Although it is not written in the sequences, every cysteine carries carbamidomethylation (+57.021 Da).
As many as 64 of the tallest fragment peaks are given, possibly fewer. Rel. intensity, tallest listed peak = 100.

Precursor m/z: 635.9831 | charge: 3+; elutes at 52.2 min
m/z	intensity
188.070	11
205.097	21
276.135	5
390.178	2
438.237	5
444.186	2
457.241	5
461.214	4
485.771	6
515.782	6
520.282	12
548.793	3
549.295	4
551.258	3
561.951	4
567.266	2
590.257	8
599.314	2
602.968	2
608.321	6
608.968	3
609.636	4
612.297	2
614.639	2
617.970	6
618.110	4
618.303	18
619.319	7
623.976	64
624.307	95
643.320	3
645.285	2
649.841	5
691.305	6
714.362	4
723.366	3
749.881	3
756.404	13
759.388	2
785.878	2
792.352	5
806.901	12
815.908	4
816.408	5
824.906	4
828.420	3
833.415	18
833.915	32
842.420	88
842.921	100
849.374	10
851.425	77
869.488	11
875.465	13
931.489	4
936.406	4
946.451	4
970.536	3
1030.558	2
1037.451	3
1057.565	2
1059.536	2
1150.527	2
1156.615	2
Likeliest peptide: INTQWLLTSGTTEANAW, highly likely, 90%
Mods: none | Elemental formula: C85H128N22O28 | Calculated mass: 1904.9268 Da | Precursor mass error: +0.3 ppm | Matched intensity: 14% | Bonds covered: 13 of 16 | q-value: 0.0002 | Protein match: Streptavidin (P22629) | Location: 128-144 | Peptide ends: one end was not made by the enzyme
Fragment matches:
188.070	11	?
205.097	21	y1
276.135	5	y2
390.178	2	y3
438.237	5	?
444.186	2	y4-17
457.241	5	b4
461.214	4	y4
485.771	6	?
515.782	6	?
520.282	12	?
548.793	3	?
549.295	4	?
551.258	3	?
561.951	4	?
567.266	2	?
590.257	8	y5
599.314	2	?
602.968	2	?
608.321	6	?
608.968	3	?
609.636	4	?
612.297	2	?
614.639	2	?
617.970	6	?
618.110	4	?
618.303	18	?
619.319	7	?
623.976	64	?
624.307	95	?
643.320	3	b5
645.285	2	?
649.841	5	?
691.305	6	y6
714.362	4	?
723.366	3	?
749.881	3	?
756.404	13	b6
759.388	2	?
785.878	2	?
792.352	5	y7
806.901	12	?
815.908	4	?
816.408	5	?
824.906	4	?
828.420	3	?
833.415	18	?
833.915	32	?
842.420	88	?
842.921	100	?
849.374	10	y8
851.425	77	?
869.488	11	b7
875.465	13	?
931.489	4	?
936.406	4	y9
946.451	4	?
970.536	3	b8
1030.558	2	?
1037.451	3	y10
1057.565	2	b9
1059.536	2	?
1150.527	2	y11
1156.615	2	?

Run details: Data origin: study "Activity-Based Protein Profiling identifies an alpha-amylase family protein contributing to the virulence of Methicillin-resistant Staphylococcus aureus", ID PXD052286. The sample was obtained from Staphylococcus aureus. Sample details: strain: USA300 JE2; material: cells; medium: tryptic soy agar with 100 mM MgCl2; time: 24 h growth; extract: streptavidin enrichment of probe-labelled proteins. The protease used was trypsin. Spectra were acquired by CID fragmentation; the instrument was LTQ Orbitrap.